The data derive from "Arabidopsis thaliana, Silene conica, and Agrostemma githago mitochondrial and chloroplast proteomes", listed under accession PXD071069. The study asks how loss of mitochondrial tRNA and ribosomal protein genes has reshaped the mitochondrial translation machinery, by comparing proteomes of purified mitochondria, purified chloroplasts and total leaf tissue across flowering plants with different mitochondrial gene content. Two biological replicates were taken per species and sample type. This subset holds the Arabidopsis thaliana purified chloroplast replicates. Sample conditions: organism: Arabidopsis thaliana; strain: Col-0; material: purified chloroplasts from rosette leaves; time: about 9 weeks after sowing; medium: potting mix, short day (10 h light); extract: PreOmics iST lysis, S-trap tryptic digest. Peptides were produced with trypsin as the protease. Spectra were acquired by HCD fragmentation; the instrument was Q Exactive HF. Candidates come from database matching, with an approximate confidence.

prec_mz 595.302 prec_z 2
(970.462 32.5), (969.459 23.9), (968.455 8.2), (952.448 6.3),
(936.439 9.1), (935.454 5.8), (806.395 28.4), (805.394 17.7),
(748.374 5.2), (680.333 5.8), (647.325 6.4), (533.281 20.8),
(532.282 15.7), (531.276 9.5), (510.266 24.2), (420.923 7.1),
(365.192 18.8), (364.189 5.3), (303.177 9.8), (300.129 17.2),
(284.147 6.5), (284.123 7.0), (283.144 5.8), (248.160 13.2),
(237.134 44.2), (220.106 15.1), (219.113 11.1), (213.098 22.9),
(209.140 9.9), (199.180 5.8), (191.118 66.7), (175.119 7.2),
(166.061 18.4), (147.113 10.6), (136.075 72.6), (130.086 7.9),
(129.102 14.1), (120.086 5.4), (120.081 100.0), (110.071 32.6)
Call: VHQVTDPLSHG
Probability correct: 99%
Formula: C51H80N16O17
Explained intensity: 25%
Backbone bonds with an ion: 5 of 10
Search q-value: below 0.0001
Neutral mass: 1188.589 Da
Identified fragments:
m/z 213.098: y2
m/z 300.129: y3
m/z 510.266: y5
m/z 237.134: b2
m/z 365.192: b3
m/z 680.333: b6
m/z 935.454: y9-H2O
m/z 936.439: y9-NH3
m/z 209.140: a2
m/z 110.071: imm H